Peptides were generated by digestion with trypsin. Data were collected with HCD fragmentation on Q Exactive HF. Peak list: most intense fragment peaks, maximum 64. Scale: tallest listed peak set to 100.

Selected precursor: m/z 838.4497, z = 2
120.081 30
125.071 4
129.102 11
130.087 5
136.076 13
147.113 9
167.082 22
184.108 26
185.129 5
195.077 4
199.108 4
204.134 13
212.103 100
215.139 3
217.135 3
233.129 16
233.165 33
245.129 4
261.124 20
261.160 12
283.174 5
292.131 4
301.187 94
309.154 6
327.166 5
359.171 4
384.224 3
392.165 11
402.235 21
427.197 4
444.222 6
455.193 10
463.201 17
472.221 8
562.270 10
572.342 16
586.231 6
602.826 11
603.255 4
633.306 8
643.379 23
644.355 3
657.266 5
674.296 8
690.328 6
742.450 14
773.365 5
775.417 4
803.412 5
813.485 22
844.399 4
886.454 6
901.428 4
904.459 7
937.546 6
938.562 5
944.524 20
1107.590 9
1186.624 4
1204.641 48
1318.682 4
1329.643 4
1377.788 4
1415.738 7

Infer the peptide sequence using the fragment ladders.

The precursor ion (m/z 838.4497, charge 2+) has a neutral mass of 1674.885 Da.

For the y series, read from the C-terminus and start from water plus a proton (19.018):
y1 147.113: +128.095 = K
y2 204.134: +57.021 = G
y3 301.187: +97.053 = P
y4 402.235: +101.048 = T
y6 572.342: +170.107 = possibly A + V, or G + L/I
y7 643.379: +71.037 = A
y8 742.450: +99.071 = V
y9 813.485: +71.035 = A
y10 944.524: +131.039 = M
y11 1107.590: +163.066 = Y
y12 1204.641: +97.051 = P
y13 1318.682: +114.041 = N
y14 1415.738: +97.056 = P
From the last y ion to the whole peptide (MH+): 260.15 = possibly F + L/I

That gives {260.15}PNPYMAVA{170.107}TPGK; these steps do not settle the rest.

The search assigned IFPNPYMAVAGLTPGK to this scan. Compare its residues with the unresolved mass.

260.15 = IF (calculated 260.152)
170.107 = GL (calculated 170.106)
Whole peptide: calculated 1674.880 Da, measured 1674.885.

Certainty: confident
Fragment assignments: 120.081 immonium F; 129.102 y1-H2O; 130.087 y1-NH3; 136.076 immonium Y; 147.113 y1; 184.108 internal PN-CO; 199.108 internal TP; 204.134 y2; 212.103 internal PN; 215.139 internal LT; 217.135 internal FP-CO; 233.129 internal PY-CO; 233.165 a2; 245.129 internal FP; 261.124 internal PY; 261.160 b2; 301.187 y3; 309.154 internal PNP; 359.171 internal FPN; 384.224 y4-H2O; 392.165 internal PYM; 402.235 y4; 463.201 internal PYMA; 472.221 internal PNPY; 562.270 internal PYMAV; 572.342 y6; 602.826 y12^2+; 633.306 internal PYMAVA; 643.379 y7; 674.296 internal PNPYMA; 742.450 y8; 813.485 y9; 944.524 y10; 1107.590 y11; 1186.624 y12-H2O; 1204.641 y12; 1318.682 y13; 1415.738 y14